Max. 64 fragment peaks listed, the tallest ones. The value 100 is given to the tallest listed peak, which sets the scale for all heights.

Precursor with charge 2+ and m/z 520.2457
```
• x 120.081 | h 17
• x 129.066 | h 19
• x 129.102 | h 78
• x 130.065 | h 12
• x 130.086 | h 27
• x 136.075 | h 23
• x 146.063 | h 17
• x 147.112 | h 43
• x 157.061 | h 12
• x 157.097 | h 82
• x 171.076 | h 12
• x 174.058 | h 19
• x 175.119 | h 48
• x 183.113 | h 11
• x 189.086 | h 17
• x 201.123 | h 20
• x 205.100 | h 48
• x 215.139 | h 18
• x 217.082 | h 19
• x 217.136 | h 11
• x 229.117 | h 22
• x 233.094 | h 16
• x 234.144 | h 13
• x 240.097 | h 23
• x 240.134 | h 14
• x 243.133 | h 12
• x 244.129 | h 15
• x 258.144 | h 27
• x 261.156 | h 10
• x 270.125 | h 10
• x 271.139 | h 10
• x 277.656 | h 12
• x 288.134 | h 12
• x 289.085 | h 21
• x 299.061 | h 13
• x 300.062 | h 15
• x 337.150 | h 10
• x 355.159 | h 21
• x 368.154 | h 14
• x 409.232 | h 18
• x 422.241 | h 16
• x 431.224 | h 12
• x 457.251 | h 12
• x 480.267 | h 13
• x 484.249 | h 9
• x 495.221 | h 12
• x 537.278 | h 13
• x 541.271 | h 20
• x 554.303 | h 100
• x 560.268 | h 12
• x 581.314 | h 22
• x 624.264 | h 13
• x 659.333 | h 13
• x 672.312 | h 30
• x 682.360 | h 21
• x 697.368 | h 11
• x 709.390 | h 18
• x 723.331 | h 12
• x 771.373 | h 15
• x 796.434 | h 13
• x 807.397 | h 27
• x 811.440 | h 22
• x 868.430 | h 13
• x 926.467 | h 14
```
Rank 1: TMEQQFQK
Conf.: leaning
Close rivals: none close
Labelled peaks: 120.081 is F immonium, 129.102 is y1-H2O, 130.086 is y1-NH3, 147.112 is y1, 205.100 is a2, 233.094 is b2, 258.144 is y2-NH3, 422.241 is y3, 807.397 is y6
Likely interfering peptide: LDGSIPPGQR (2+, m/z 520.28): 175.119 is y1, 229.117 is b2, 457.251 is y4, 554.303 is y5, 811.440 is y8, 926.467 is y9

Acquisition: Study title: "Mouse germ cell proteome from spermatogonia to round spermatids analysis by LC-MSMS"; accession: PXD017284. Sample from Mus musculus. Conditions of this sample: material: male germ cells; time: round spermatids; fraction: fraction 1. The peptides result from digestion with trypsin. The fragmentation method was HCD, and the measurements were made on Q Exactive HF.